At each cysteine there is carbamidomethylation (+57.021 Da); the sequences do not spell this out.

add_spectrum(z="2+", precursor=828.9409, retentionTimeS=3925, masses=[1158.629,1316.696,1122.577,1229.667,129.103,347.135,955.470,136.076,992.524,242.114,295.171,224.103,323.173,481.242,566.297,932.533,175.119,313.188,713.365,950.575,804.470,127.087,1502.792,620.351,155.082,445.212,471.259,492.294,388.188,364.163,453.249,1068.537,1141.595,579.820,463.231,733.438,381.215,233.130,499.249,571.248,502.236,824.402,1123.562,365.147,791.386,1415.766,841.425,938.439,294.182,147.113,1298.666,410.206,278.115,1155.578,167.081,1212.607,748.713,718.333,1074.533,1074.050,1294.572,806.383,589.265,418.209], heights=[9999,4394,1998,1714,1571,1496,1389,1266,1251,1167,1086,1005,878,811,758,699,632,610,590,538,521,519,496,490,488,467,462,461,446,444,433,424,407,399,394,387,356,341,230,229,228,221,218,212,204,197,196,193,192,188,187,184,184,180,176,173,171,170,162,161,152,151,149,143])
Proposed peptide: GPSVSAPEQAIQGFLR - 0.99
Modified residues: none | Molecular formula: C73H117N21O23 | Theoretical neutral mass: 1655.8631 Da | Bond coverage: 11 of 15 | Organism: Brucella abortus | Neutral mass: 1655.867 Da
Peak annotations:
127.087  a2
155.082  b2
175.119  y1
224.103  b3-18
242.114  b3
313.188  internal QAI
323.173  b4-18
410.206  b5-18
471.259  a6
481.242  b6-18
492.294  y4
499.249  b6
579.820  y10^2
620.351  y5
733.438  y6
804.470  y7
932.533  y8
1141.595  y10-17
1158.629  y10
1229.667  y11
1316.696  y12
1415.766  y13
1502.792  y14

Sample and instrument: Taxon: Brucella abortus. Experimental condition: strain: 104-M; material: cells. Proteins were subjected to digestion with trypsin. The experiment used Q Exactive as its mass spectrometer.